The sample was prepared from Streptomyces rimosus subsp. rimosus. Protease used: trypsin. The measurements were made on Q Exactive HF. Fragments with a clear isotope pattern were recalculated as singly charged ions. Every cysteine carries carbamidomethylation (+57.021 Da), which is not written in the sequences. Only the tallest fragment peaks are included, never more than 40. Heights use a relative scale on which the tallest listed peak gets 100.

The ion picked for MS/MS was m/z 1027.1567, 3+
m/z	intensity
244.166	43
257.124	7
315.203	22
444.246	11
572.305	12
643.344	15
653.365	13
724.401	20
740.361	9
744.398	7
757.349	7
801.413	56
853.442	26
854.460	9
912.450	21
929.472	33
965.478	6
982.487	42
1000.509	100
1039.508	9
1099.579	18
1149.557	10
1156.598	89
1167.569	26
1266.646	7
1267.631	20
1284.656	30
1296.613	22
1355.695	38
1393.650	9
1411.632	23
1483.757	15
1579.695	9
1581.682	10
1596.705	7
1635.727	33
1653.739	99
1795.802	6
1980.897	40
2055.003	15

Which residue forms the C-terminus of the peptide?
Lysine, written K.

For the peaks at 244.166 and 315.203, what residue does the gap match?
The residue matching the gap of 71.037 is alanine (A), residue mass 71.037.

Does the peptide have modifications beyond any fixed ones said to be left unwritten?
The answer is no.

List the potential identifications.
* LPVGTGGAAEEGQEDGQGAAQGVAQGTAQEAPK (secure, 98%)

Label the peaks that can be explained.
244.17 [y2], 315.20 [y3], 444.25 [y4], 572.31 [y5], 643.34 [y6], 744.40 [y7], 801.41 [y8], 929.47 [y9], 1000.51 [y10], 1099.58 [y11], 1156.60 [y12], 1284.66 [y13], 1355.70 [y14], 1483.76 [y16], 653.37 [b8], 724.40 [b9], 853.44 [b10], 982.49 [b11], 1039.51 [b12], 1167.57 [b13], 1296.61 [b14], 1411.63 [b15], 1596.71 [b17], 1653.74 [b18], 1795.80 [b20], 1980.90 [b22], 912.45 [y9-NH3], 1266.65 [y13-H2O], 1267.63 [y13-NH3], 1149.56 [b13-H2O], 1579.70 [b17-NH3], 1635.73 [b18-H2O], 257.12 [int. QGA]

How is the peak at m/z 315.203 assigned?
The ion observed at m/z 315.203 is y3. It represents the last 3 residues (APK), charge 1+.

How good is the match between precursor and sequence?
The m/z calculates to 1027.1569, so the error is -0.2 ppm.

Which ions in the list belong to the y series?
y2, y3, y4, y5, y6, y7, y8, y9, y10, y11, y12, y13, y14 and y16.

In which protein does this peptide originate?
histidine kinase (mtrB2, A0ABY3YZU5), residues 564 to 596.